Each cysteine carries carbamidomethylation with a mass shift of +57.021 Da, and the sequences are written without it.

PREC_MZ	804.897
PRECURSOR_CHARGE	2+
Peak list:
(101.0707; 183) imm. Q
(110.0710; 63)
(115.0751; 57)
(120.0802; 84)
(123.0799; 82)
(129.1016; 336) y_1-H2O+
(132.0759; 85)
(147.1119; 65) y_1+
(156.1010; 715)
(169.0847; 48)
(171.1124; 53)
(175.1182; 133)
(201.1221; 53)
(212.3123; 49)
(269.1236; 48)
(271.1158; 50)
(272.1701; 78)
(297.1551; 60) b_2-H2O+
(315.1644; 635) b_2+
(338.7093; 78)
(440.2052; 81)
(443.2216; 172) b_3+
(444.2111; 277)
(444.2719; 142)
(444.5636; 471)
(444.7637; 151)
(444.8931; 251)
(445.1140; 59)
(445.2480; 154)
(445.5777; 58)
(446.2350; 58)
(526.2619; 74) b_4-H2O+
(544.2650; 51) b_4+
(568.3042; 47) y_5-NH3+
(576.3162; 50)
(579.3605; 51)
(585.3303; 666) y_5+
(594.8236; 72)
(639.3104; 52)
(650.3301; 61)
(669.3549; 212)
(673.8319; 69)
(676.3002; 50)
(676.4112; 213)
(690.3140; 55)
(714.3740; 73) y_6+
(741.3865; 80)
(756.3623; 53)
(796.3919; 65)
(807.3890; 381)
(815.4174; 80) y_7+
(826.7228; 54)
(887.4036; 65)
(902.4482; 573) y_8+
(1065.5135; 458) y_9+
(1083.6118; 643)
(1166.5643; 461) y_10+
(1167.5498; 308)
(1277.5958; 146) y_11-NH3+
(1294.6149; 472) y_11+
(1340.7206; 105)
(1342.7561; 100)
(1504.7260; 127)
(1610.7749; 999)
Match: NK[Lactyl]QTYSTEPNNLK
ID confidence: leaning, 75%
Other candidates: n/a

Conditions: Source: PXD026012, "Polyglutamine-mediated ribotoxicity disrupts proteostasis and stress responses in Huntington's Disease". The study covers Homo sapiens and Mus musculus. The enzyme used for digestion was trypsin. The peak lists were processed by MaxQuant, which moves fragments of known charge to their 1+ m/z.